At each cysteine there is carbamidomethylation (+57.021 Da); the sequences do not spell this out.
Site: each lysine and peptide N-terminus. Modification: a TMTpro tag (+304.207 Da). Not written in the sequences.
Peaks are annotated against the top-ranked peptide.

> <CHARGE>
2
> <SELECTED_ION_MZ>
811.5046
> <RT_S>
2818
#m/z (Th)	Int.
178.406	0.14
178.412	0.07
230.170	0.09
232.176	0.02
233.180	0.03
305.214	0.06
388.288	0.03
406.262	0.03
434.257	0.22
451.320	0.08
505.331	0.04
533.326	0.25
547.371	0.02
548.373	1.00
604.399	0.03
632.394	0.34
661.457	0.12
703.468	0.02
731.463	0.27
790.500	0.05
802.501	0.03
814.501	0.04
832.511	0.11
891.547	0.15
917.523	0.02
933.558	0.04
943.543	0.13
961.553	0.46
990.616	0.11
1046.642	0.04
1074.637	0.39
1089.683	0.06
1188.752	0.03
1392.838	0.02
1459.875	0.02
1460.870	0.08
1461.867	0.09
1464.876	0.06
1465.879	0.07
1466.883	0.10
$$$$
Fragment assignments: y1 +K 451.320, y2 +P 548.373, y3 +I 661.457, y4 +E 790.500, y5 +T 891.547, y6 +V 990.616, y7 +V 1089.683, y8 +V 1188.752, b1 +E 434.257, b2 +V 533.326, b3 +V 632.394, b4 +V 731.463, b5 +T 832.511, b6 +E 961.553, b7 +I 1074.637, b5-18 814.501, b6-18 943.543, a1 406.262, a2 505.331, a3 604.399, a4 703.468, a6 933.558, a7 1046.642, parent-18^2+ 802.501, cleaved tag 305.214
ID: EVVVTEIPK
Estimated confidence: 99%
Could also be: none in contention
Modified residues: only the fixed ones
Intensity explained: 83%
Neutral mass: 1620.995 Da
Cleavage: one end was not made by the enzyme
Residues the ladder does not order: none

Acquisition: Biological source: Homo sapiens. Proteins were proteolysed with trypsin. The spectra come from Orbitrap Fusion Lumos, and fragmentation was by HCD.